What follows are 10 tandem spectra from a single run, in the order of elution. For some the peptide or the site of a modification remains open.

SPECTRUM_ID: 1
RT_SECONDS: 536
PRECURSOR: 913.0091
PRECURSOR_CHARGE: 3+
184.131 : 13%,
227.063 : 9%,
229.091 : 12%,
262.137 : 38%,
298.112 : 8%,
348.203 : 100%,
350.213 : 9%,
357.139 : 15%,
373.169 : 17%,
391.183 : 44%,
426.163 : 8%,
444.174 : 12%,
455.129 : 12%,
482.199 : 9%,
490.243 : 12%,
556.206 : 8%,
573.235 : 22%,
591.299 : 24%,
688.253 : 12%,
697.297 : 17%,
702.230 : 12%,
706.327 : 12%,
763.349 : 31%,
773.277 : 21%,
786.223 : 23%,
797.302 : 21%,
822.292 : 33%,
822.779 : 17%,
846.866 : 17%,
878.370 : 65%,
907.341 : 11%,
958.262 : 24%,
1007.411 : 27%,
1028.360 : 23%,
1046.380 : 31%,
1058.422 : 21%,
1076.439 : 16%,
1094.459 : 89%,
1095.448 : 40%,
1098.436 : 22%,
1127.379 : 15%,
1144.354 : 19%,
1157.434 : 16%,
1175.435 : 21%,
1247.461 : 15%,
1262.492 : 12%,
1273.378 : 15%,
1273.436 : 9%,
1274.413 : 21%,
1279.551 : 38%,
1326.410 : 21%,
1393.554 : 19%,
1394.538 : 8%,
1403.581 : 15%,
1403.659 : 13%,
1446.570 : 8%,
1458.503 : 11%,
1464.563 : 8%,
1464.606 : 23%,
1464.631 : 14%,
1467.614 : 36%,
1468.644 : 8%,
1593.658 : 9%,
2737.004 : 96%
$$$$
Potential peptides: {"SAS(ph)ESEDGDSVEANNASEDGDTVEDK": "weak, 40%", "S(ph)ASESEDGDSVEANNASEDGDTVEDK": "very weak, 30%", "SASES(ph)EDGDSVEANNASEDGDTVEDK": "very weak, 25%"}
Localization is not certain.
Explained peaks (first sequence): 262.137 -> y2; 391.183 -> y3; 490.243 -> y4; 591.299 -> y5; 706.327 -> y6; 763.349 -> y7; 878.370 -> y8; 1007.411 -> y9; 1094.459 -> y10; 1279.551 -> y12; 1393.554 -> y13; 697.297 -> y13²⁺; 1464.606 -> y14; 1593.658 -> y15; 846.866 -> y16²⁺; 1098.436 -> y21²⁺; 786.223 -> b7; 958.262 -> b9; 1144.354 -> b11; 1458.503 -> b14; 373.169 -> y3-H2O; 1076.439 -> y10-H2O; 1262.492 -> y12-NH3; 1446.570 -> y14-H2O; 357.139 -> b4-H3PO4; 444.174 -> b5-H3PO4; 688.253 -> b7-H3PO4; 1046.380 -> b11-H3PO4; 1175.435 -> b12-H3PO4; 907.341 -> parent-NH3³⁺; 2737.004 -> parent; 229.091 -> int(NN)

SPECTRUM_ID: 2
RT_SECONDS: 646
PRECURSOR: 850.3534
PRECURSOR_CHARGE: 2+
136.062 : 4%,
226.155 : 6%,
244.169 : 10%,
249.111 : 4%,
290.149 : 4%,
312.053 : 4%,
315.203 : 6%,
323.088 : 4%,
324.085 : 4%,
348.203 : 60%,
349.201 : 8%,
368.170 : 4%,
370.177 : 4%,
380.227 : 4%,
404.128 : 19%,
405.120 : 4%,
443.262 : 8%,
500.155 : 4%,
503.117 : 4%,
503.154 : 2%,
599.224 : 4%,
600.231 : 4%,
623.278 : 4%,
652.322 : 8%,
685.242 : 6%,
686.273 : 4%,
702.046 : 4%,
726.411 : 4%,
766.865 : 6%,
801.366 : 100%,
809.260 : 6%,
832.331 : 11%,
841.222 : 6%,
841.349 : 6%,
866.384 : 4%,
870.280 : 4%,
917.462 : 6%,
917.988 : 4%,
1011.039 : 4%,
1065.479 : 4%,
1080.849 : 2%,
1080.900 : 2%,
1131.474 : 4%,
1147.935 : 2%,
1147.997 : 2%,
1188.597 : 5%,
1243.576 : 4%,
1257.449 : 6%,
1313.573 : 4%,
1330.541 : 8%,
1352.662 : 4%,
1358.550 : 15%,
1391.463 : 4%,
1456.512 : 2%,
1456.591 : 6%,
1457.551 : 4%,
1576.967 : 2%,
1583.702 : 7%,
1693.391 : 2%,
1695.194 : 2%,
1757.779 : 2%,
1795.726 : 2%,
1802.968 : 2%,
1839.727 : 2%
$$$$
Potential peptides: {"S(ph)NDDRDFPTEQAPK": "very strong, 99%"}
Modified residues: phosphorylation on S1 | Calculated mass: 1698.6887 Da
Explained peaks: 244.169 -> y2; 315.203 -> y3; 443.262 -> y4; 917.462 -> y8; 1188.597 -> y10; 652.322 -> y11²⁺; 766.865 -> y13²⁺; 1257.449 -> b10; 1456.512 -> b12; 226.155 -> y2-H2O; 685.242 -> b6-H3PO4; 832.331 -> b7-H3PO4; 1358.550 -> b12-H3PO4; 801.366 -> parent-H3PO4²⁺; 841.349 -> parent-H2O²⁺

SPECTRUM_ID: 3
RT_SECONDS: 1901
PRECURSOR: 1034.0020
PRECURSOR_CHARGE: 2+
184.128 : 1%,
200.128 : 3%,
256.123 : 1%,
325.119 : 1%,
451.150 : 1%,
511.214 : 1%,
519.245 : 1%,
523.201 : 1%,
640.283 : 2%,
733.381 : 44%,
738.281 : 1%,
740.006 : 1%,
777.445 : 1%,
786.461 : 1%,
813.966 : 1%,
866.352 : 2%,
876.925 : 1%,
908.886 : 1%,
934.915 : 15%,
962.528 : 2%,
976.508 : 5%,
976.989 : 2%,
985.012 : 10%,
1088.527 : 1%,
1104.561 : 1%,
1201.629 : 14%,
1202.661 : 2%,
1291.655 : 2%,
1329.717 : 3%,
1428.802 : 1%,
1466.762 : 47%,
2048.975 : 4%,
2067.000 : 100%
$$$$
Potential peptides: {"DGTS(ph)PTVKPAASVSGGVETVK": "moderate, 70%", "DGT(ph)SPTVKPAASVSGGVETVK": "very weak, 15%"}
Localization is not certain.
Explained peaks (first sequence): 962.528 -> y10; 1201.629 -> y13; 1329.717 -> y14; 1428.802 -> y15; 813.966 -> y17²⁺; 976.508 -> y20²⁺; 738.281 -> b7; 866.352 -> b8; 640.283 -> b7-H3PO4; 985.012 -> parent-H3PO4²⁺; 2067.000 -> parent

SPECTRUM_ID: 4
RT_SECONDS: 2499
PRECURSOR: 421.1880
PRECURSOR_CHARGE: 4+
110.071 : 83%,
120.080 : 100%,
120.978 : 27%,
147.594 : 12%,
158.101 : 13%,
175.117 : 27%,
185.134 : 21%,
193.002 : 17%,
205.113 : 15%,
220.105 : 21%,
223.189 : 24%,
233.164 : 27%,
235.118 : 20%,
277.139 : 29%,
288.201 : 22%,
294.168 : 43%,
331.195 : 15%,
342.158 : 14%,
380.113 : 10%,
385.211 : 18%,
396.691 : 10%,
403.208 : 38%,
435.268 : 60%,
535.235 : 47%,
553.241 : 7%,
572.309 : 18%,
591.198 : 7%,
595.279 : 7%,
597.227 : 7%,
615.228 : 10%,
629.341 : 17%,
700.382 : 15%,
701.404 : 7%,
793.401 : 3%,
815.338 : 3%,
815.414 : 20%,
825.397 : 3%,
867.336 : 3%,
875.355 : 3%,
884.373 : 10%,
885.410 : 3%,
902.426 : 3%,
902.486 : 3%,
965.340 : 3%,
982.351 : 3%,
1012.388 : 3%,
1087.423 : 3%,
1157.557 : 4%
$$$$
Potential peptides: {"RHS(ph)GDFSDAGHFLR": "weak, 55%", "RHSGDFS(ph)DAGHFLR": "weak, 45%"}
Localization is not certain.
Explained peaks (first sequence): 175.117 -> y1; 288.201 -> y2; 435.268 -> y3; 629.341 -> y5; 700.382 -> y6; 815.414 -> y7; 902.426 -> y8; 294.168 -> b2; 982.351 -> b8; 885.410 -> y8-NH3; 277.139 -> b2-NH3; 535.235 -> b5-H3PO4; 884.373 -> b8-H3PO4; 615.228 -> b11-H2O²⁺; 396.691 -> parent-H3PO4⁴⁺; 110.071 -> imm(H); 120.080 -> imm(F)

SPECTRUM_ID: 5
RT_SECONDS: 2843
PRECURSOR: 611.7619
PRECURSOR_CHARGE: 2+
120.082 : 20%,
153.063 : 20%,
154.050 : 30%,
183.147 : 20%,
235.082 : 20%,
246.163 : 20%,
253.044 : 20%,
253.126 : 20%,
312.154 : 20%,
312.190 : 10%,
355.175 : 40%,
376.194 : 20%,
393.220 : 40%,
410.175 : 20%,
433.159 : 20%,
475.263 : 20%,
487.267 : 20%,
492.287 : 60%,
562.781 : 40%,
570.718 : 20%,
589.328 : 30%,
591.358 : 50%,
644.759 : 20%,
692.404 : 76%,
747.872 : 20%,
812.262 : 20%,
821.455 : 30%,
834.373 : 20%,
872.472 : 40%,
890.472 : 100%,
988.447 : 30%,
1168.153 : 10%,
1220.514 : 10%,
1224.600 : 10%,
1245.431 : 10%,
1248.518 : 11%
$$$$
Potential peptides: {"SM(ox)S(ph)ETVVFAR": "very strong, 98%"}
Modified residues: oxidation on M2 and phosphorylation on S3 | Calculated mass: 1221.5101 Da
Explained peaks: 393.220 -> y3; 492.287 -> y4; 591.358 -> y5; 692.404 -> y6; 821.455 -> y7; 988.447 -> y8; 376.194 -> y3-NH3; 475.263 -> y4-NH3; 890.472 -> y8-H3PO4; 562.781 -> parent-H3PO4²⁺; 120.082 -> imm(F)

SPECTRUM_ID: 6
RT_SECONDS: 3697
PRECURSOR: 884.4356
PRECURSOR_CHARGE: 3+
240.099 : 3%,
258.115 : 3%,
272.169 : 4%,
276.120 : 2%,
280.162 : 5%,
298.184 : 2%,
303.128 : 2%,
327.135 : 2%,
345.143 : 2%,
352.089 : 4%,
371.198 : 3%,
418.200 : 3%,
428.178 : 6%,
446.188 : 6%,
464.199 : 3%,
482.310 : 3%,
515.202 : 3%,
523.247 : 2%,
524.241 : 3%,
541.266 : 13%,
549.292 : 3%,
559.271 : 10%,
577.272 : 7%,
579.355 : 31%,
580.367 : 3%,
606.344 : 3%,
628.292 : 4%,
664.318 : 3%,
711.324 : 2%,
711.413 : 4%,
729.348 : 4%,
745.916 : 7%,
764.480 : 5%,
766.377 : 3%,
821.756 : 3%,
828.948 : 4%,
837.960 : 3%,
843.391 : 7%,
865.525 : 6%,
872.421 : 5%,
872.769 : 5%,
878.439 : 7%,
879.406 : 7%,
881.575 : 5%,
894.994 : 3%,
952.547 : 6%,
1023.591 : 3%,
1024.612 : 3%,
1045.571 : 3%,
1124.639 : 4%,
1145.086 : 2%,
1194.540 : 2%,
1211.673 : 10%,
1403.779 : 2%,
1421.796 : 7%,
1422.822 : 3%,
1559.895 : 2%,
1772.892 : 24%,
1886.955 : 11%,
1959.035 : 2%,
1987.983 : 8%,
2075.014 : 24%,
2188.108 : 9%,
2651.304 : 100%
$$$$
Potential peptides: {"TSSSTISTNPSS(ph)PISTASTGKPPLPR": "strong, 95%"}
Modified residues: phosphorylation on S12 | Calculated mass: 2650.2851 Da
Explained peaks: 272.169 -> y2; 482.310 -> y4; 579.355 -> y5; 764.480 -> y7; 865.525 -> y8; 952.547 -> y9; 1023.591 -> y10; 1124.639 -> y11; 1211.673 -> y12; 606.344 -> y12²⁺; 1421.796 -> y14; 711.413 -> y14²⁺; 1772.892 -> y17; 1886.955 -> y18; 1987.983 -> y19; 2075.014 -> y20; 2188.108 -> y21; 1145.086 -> y22²⁺; 276.120 -> b3; 464.199 -> b5; 577.272 -> b6; 664.318 -> b7; 879.406 -> b9; 1403.779 -> y14-H2O; 745.916 -> y15-H3PO4²⁺; 837.960 -> y17-H3PO4²⁺; 894.994 -> y18-H3PO4²⁺; 1045.571 -> y21-H3PO4²⁺; 345.143 -> b4-H2O; 446.188 -> b5-H2O; 559.271 -> b6-H2O; 878.439 -> parent-H2O³⁺; 2651.304 -> parent; 303.128 -> int(STN); 352.089 -> int(PSS(ph))

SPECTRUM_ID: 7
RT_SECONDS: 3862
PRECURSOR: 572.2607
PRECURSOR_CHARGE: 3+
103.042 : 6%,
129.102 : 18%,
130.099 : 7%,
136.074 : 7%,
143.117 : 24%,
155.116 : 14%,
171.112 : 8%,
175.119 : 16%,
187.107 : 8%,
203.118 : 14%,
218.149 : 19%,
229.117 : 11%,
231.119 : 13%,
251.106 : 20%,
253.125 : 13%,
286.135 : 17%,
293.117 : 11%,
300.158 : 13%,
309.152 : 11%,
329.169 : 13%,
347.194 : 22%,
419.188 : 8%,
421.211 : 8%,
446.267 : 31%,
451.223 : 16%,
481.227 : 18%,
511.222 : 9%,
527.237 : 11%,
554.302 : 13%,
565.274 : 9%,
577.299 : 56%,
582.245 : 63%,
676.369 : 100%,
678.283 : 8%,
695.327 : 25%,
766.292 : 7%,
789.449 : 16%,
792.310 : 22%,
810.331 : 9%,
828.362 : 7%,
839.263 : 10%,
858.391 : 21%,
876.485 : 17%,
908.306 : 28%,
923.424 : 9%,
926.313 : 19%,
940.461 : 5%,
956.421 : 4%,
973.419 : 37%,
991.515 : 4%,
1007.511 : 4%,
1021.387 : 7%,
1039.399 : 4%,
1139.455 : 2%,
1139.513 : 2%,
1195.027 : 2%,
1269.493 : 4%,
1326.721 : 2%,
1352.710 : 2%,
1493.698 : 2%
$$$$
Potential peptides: {"DDKTS(ph)PDSIVMVEAK": "moderate, 75%", "DDKT(ph)SPDSIVMVEAK": "very weak, 25%"}
Localization is not certain.
Explained peaks (first sequence): 218.149 -> y2; 347.194 -> y3; 446.267 -> y4; 577.299 -> y5; 676.369 -> y6; 789.449 -> y7; 876.485 -> y8; 991.515 -> y9; 926.313 -> b8; 1039.399 -> b9; 1269.493 -> b11; 129.102 -> y1-H2O; 908.306 -> b8-H2O; 1021.387 -> b9-H2O

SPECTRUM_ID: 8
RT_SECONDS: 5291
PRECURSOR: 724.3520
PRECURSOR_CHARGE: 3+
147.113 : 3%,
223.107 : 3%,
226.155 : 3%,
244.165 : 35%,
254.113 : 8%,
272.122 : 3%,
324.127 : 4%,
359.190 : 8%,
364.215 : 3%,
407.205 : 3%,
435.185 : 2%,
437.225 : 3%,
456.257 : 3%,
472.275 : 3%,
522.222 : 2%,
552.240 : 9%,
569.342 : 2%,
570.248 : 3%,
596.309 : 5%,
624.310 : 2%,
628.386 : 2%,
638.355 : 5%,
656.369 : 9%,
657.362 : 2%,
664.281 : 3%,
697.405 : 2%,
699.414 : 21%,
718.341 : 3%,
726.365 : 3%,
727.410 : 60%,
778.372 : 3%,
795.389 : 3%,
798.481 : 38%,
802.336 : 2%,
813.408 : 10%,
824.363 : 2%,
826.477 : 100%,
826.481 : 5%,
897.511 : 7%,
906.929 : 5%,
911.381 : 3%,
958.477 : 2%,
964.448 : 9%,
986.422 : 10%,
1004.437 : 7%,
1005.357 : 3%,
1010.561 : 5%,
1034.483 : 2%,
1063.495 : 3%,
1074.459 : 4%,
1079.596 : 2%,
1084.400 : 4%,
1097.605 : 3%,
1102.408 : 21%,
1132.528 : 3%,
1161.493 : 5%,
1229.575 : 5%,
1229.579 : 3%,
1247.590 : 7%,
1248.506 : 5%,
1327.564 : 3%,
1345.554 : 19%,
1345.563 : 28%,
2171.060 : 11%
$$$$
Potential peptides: {"GRLELSAVPSSYSS(ph)GQLDPK": "strong, 90%", "GRLELSAVPSSYS(ph)SGQLDPK": "very weak, 10%"}
Localization is not certain.
Modified residues: phosphorylation on S14 | Calculated mass: 2170.0307 Da
Explained peaks (first sequence): 147.113 -> y1; 244.165 -> y2; 359.190 -> y3; 472.275 -> y4; 657.362 -> y6; 824.363 -> y7; 911.381 -> y8; 1074.459 -> y9; 1161.493 -> y10; 1248.506 -> y11; 1345.563 -> y12; 456.257 -> b4; 569.342 -> b5; 656.369 -> b6; 727.410 -> b7; 364.215 -> b7²⁺; 826.477 -> b8; 1010.561 -> b10; 1097.605 -> b11; 906.929 -> b17²⁺; 964.448 -> b18²⁺; 226.155 -> y2-H2O; 726.365 -> y7-H3PO4; 813.408 -> y8-H3PO4; 407.205 -> y8-H3PO4²⁺; 1063.495 -> y10-H3PO4; 1247.590 -> y12-H3PO4; 1327.564 -> y12-H2O; 624.310 -> y12-H3PO4²⁺; 664.281 -> y12-H2O²⁺; 638.355 -> b6-H2O; 1079.596 -> b11-H2O; 1004.437 -> b19-NH3²⁺; 699.414 -> a7; 798.481 -> a8; 718.341 -> parent-H2O³⁺; 254.113 -> int(PSS-H2O); 272.122 -> int(PSS); 435.185 -> int(PSSY); 522.222 -> int(PSSYS)

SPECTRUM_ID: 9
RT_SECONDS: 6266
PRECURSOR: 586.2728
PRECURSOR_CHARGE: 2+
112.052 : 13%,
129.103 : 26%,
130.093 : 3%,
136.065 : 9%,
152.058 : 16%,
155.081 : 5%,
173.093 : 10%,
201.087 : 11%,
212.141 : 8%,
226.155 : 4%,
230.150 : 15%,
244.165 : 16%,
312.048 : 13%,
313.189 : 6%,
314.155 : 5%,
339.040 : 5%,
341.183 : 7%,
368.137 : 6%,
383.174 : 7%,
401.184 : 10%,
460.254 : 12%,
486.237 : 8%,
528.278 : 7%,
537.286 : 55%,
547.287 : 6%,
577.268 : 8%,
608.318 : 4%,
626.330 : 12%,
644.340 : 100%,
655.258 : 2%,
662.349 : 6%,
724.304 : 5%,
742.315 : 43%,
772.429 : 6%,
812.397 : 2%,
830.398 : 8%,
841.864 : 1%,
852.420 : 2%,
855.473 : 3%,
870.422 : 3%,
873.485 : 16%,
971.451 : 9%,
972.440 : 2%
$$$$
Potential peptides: {"AETKPSFS(ph)PK": "very strong, 99%"}
Modified residues: phosphorylation on S8 | Calculated mass: 1170.5322 Da
Explained peaks: 244.165 -> y2; 742.315 -> y6; 870.422 -> y7; 971.451 -> y8; 486.237 -> y8²⁺; 201.087 -> b2; 129.103 -> y1-H2O; 226.155 -> y2-H2O; 313.189 -> y3-H3PO4; 460.254 -> y4-H3PO4; 547.287 -> y5-H3PO4; 644.340 -> y6-H3PO4; 724.304 -> y6-H2O; 772.429 -> y7-H3PO4; 873.485 -> y8-H3PO4; 830.398 -> b8-H3PO4; 173.093 -> a2; 537.286 -> parent-H3PO4²⁺; 577.268 -> parent-H2O²⁺; 230.150 -> int(TK)

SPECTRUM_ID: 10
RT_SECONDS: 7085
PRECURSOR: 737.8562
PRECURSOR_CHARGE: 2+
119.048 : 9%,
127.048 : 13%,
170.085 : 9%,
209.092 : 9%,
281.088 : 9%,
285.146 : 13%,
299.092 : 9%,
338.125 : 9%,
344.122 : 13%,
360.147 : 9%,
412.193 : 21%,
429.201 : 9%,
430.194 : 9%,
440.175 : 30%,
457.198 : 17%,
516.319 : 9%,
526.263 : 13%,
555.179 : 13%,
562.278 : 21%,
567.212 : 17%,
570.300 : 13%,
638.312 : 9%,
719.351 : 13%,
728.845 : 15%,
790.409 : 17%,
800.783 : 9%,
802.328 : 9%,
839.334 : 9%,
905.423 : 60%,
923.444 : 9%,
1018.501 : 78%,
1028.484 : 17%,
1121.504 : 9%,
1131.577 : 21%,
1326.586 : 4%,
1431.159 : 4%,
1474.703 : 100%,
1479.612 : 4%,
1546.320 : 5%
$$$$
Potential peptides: {"GDGNILDDLNEATK": "strong, 90%"}
Modified residues: none | Calculated mass: 1473.6947 Da
Explained peaks: 562.278 -> y5; 790.409 -> y7; 905.423 -> y8; 1018.501 -> y9; 1131.577 -> y10; 344.122 -> b4; 457.198 -> b5; 440.175 -> b5-NH3; 728.845 -> parent-H2O²⁺; 1474.703 -> parent

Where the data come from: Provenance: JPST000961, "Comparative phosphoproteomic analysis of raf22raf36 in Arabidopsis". The sample was taken from Arabidopsis thaliana. Phosphopeptide-enriched protein digests from Arabidopsis plants analysed by LC-MS/MS on a TripleTOF 5600. The protein sample was treated with trypsin for digestion. Instrument of acquisition: TripleTOF 5600.